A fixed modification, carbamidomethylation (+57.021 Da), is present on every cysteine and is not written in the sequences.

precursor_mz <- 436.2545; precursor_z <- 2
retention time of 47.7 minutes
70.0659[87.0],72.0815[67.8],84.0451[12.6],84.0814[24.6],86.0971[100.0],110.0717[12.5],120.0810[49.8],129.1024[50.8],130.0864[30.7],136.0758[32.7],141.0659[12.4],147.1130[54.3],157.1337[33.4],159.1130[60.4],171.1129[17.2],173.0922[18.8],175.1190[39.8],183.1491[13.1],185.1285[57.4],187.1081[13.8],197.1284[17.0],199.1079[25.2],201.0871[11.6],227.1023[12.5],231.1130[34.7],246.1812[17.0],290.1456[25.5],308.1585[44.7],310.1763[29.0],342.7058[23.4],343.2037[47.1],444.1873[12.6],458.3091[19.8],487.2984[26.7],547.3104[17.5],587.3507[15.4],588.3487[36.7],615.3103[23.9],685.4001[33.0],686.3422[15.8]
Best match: SVPTVNVR (99%)
Modifications: none
Chemical formula: C37H66N12O12
Share of listed intensity explained: 32%
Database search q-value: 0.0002
Stretches of unproven order: S1-V2, V5-V7
Interpreted peaks: 70.0659 is Imm-P, 72.0815 is Imm-V, 159.1130 is a(2), 343.2037 is y(6)++, 175.1190 is y(1), 588.3487 is y(5), 685.4001 is y(6), 487.2984 is y(4), 187.1081 is b(2)

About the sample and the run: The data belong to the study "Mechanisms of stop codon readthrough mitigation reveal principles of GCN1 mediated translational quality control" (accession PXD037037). Organisms in this study: Caenorhabditis elegans and Homo sapiens. Proteins were cut into peptides with trypsin. Acquisition: HCD on Q Exactive HF.